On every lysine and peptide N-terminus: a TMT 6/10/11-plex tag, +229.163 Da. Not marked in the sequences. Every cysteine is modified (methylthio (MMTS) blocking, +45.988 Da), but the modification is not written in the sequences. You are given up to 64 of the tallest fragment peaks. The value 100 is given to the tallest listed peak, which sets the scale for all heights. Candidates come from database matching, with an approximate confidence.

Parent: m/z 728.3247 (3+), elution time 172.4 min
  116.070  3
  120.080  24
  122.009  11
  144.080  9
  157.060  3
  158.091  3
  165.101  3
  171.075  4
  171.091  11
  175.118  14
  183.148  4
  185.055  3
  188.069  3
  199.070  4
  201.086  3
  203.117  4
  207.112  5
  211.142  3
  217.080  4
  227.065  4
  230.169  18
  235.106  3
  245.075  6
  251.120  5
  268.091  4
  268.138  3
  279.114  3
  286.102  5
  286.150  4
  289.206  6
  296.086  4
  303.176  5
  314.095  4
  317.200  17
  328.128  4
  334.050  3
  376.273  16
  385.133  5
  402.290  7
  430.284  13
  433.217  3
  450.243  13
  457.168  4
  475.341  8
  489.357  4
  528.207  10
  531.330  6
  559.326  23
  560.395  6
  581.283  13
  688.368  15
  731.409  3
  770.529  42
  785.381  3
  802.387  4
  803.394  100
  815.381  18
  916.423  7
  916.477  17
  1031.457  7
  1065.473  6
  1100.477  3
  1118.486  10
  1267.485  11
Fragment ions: y_1 +R 175.118, y_2 +Q 303.176, y_3 +F 450.243, y_4 +M 581.283, y_6 +SF 815.381, y_7 +T 916.423, y_8 +D 1031.457, y_9 +S 1118.486, y_10 +C 1267.485, b_1 +S 317.200, b_2 +L 430.284, b_3 +E 559.326, b_4 +E 688.368, b_5 +D 803.394, b_6 +I 916.477, b_7 +C 1065.473, y_1-NH3 158.091, y_2-NH3 286.150, y_3-NH3 433.217, y_9-H2O 1100.477, b_5-H2O 785.381, a_1 289.206, a_2 402.290, a_3 531.330, internal DT-H2O 199.070, internal SF-CO 207.112, internal DT 217.080, internal ED-H2O 227.065, internal SF 235.106, internal ED 245.075, internal FM-CO 251.120, internal FM 279.114, Imm-F 120.080, cleaved tag 230.169
Proposed sequence: SLEEDICSDTSFMFQR (99%)
Molecular formula: C89[13C]4H144N21[15N]O32S3; Share of listed intensity explained: 67%; Cleavages seen: 14 of 15; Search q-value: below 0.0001; Observed mass: 2181.952 Da; Order not shown by the fragments: S11-F12

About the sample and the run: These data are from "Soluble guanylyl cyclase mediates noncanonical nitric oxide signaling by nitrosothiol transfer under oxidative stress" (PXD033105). Species in the dataset: Mus musculus and Rattus norvegicus. The study asks how soluble guanylyl cyclase (GC1) alpha subunit transfers nitrosothiols to other proteins (transnitrosation) under oxidative stress, including to oxidized thioredoxin 1 and RhoA. Cysteine S-nitrosation targets were identified by TMT-labelled quantitative proteomics with biotin-switch enrichment of modified peptides. Protease: trypsin. The spectra were recorded on Q Exactive HF.